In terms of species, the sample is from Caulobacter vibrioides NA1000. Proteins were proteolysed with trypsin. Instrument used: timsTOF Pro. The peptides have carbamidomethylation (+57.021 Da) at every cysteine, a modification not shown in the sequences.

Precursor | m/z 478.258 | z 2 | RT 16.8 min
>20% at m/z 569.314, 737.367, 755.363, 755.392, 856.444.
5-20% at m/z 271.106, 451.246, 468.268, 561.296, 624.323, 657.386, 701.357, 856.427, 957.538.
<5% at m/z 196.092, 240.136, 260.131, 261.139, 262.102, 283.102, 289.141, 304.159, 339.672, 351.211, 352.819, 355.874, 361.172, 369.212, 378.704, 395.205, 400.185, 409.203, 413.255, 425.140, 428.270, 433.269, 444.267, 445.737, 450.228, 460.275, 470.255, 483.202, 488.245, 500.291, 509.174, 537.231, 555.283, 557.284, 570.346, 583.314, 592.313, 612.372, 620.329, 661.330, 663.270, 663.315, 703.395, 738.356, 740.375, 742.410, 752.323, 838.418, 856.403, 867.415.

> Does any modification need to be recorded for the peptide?
No, none.

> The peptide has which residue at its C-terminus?
Arginine, R.

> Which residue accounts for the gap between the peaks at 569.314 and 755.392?
Subtraction gives 186.078, which matches the residue mass of tryptophan (W) (186.079).

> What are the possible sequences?
VTWTGHVR
Estimated confidence: 95%

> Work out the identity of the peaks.
569.314: y_5, 755.392: y_6, 856.444: y_7, 468.268: y_4, 451.246: y_4-NH3, 838.418: y_7-H2O, 395.205: internal-TGHV, 738.356: y_6-NH3, 488.245: b_4